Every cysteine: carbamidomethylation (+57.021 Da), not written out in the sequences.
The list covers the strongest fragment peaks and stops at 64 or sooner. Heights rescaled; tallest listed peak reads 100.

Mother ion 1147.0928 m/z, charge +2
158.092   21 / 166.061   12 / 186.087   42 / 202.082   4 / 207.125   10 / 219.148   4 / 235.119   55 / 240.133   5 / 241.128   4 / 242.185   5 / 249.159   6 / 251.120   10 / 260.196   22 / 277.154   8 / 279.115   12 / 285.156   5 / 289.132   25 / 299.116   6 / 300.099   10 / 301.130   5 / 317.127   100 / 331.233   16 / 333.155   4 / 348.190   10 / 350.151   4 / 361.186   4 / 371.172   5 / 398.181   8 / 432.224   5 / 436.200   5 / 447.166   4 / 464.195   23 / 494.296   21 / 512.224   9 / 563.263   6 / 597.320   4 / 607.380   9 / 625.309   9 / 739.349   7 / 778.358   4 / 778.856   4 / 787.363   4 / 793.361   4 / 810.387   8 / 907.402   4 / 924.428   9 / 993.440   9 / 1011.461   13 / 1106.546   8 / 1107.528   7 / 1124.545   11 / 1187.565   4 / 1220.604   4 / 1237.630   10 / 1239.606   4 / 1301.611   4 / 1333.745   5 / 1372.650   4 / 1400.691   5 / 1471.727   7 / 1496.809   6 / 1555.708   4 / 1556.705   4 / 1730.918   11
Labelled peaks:
mz,ion
260.196,y2
331.233,y3
494.296,y4
607.380,y5
1333.745,y12
1496.809,y13
1730.918,y15
186.087,b2
317.127,b3
464.195,b4
563.263,b5
1187.565,b10
1301.611,b11
1372.650,b12
787.363,b14^2+
242.185,y2-H2O
299.116,b3-H2O
300.099,b3-NH3
447.166,b4-NH3
1555.708,b14-H2O
1556.705,b14-NH3
778.358,b14-H2O^2+
778.856,b14-NH3^2+
158.092,a2
289.132,a3
436.200,a4
202.082,NS internal
207.125,PH-CO internal
235.119,PH internal
249.159,IY-CO internal
251.120,MF-CO internal
277.154,IY internal
279.115,MF internal
301.130,HY internal
348.190,IYA internal
350.151,AMF internal
398.181,PHY internal
512.224,PHYN internal
625.309,PHYNL internal
739.349,PHYNLN internal
Assignment: NAMFVPHYNLNANSIIYALK, toss-up or NAMFVPHYNLNANSILYALK, toss-up
The I/L forms fit the peaks equally well.

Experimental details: Proteolytic enzyme: trypsin. Fragmentation mode: HCD.